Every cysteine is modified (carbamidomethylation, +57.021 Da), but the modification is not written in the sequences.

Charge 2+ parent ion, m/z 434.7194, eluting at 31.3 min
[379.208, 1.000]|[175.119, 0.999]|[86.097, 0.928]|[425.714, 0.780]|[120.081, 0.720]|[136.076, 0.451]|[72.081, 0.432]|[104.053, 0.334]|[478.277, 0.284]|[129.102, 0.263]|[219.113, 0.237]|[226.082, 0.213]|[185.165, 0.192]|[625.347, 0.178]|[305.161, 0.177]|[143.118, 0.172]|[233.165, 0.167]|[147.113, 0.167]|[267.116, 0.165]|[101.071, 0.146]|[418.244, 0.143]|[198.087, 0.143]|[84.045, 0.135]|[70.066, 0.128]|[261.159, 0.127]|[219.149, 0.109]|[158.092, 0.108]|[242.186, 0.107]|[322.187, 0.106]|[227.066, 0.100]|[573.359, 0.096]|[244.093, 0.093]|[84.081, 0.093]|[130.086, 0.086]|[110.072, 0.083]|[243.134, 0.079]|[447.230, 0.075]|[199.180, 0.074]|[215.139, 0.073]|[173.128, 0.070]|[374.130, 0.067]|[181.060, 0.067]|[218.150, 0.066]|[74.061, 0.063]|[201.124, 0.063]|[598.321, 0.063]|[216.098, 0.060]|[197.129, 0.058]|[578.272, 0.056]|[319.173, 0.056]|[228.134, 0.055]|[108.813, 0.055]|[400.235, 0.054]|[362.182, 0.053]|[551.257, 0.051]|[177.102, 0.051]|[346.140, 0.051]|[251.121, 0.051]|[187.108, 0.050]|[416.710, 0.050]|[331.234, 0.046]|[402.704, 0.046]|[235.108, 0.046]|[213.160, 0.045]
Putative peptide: QDFVGFR
How sure: 0.99
Mods: none | Monoisotopic mass: 867.4239 Da | Intensity explained: 50% | Cleavages seen: 5 of 6 | Protein match: Integrin beta (PSYICH_LOCUS2366, A0A9P0G808) | Stretches of unproven order: Q1-D2
Fragment annotation:
379.208	y(3)
175.119	y(1)
425.714	p-H2O++
120.081	imm. F
72.081	imm. V
478.277	y(4)
226.082	b(2)-H2O
625.347	y(5)
305.161	y(2)-NH3
101.071	a(1)
84.045	imm. Q-NH3
158.092	y(1)-NH3
322.187	y(2)
227.066	b(2)-NH3
244.093	b(2)
374.130	b(3)-NH3
216.098	a(2)
362.182	y(3)-NH3

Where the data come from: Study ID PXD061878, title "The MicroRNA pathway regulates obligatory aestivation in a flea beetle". Sample from Psylliodes chrysocephalus. The protein sample was treated with trypsin for digestion. Fragment spectra were generated by HCD and measured on Q Exactive.